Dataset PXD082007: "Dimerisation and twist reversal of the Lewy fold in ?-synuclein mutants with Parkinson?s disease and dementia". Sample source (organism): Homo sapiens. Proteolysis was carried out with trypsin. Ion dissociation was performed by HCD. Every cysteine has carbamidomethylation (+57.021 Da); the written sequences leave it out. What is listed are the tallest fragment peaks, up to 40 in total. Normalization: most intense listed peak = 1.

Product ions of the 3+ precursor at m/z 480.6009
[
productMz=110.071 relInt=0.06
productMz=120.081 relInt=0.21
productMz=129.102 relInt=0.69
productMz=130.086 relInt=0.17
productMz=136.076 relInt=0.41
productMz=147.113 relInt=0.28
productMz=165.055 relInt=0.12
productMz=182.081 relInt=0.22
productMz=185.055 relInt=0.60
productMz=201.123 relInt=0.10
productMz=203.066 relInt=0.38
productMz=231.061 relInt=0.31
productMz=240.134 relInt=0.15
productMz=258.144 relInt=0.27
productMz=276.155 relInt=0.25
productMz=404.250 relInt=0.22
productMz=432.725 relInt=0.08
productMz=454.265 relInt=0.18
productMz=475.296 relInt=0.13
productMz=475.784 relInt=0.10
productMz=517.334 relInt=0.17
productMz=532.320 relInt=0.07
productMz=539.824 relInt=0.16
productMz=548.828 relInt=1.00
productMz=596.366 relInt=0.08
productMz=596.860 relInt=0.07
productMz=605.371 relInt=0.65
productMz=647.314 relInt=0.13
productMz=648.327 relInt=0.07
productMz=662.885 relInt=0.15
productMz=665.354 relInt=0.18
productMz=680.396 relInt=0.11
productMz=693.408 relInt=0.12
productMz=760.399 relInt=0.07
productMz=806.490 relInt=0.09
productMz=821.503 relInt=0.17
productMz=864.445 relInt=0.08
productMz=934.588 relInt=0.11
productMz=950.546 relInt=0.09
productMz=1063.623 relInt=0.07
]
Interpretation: DDIFRIYIKEK
Confidence: 99%
PTMs: none | Chemical formula: C67H106N16O19 | Mass error: -0.8 ppm | Intensity explained: 69% | Bonds covered: 10 of 10 | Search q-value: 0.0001 | Source protein: Sequestosome-1 (SQSTM1, Q13501) | Species: Homo sapiens | Order not shown by the fragments: none
Fragment matches:
120.081,immonium F
129.102,y1-H2O
130.086,y1-NH3
136.076,immonium Y
147.113,y1
203.066,a2
231.061,b2
258.144,y2-H2O
276.155,y2
404.250,y3
475.296,y7²⁺
517.334,y4
539.824,y8-H2O²⁺
548.828,y8²⁺
596.366,y9-H2O²⁺
596.860,y9-NH3²⁺
605.371,y9²⁺
647.314,b5
662.885,y10²⁺
680.396,y5
760.399,b6